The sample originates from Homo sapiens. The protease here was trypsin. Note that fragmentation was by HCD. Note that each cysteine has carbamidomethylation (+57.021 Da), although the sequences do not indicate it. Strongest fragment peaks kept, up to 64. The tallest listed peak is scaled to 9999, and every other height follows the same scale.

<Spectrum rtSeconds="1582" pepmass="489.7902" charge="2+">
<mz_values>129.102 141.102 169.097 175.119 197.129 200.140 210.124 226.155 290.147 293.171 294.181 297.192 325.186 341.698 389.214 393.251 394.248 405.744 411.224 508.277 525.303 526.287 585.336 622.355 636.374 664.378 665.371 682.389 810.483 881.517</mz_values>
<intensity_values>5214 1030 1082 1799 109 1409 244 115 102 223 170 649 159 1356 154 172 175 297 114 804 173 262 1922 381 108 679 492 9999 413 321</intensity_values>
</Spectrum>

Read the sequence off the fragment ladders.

Precursor m/z 489.7902 at 2+ works out to 977.566 Da neutral mass.

y series, read from the C-terminus, beginning at water plus a proton (19.018):
y1 175.119: +156.101 = R
y2 290.147: +115.028 = D
y3 389.214: +99.067 = V
y5 585.336: +196.122 = a gap that fits P + V (order open)
y6 682.389: +97.053 = P
y7 810.483: +128.094 = K
y8 881.517: +71.034 = A
Last y -> MH+ (whole peptide): 97.06 = P

b series, read from the N-terminus, starting from a proton (1.007):
b2 169.097: +168.090 = a gap that fits A + P (order open)
b3 297.192: +128.095 = K
b4 394.248: +97.056 = P

Combined: PAKP<196.122>VDR. These steps give only the mass of each gap.

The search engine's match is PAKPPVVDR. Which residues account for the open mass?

Gap 196.122 -> PV (196.121)
Peptide mass: 977.566 Da (calculated).

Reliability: very high
Ion assignments: 141.102: a2 | 169.097: b2 | 175.119: y1 | 197.129: int PV | 200.140: int AK | 226.155: int KP | 290.147: y2 | 293.171: y5²⁺ | 294.181: int PPV | 297.192: b3 | 341.698: y6²⁺ | 389.214: y3 | 393.251: int PPVV | 394.248: b4 | 405.744: y7²⁺ | 411.224: int PVVD | 508.277: int PPVVD | 585.336: y5 | 664.378: y6-H2O | 682.389: y6 | 810.483: y7 | 881.517: y8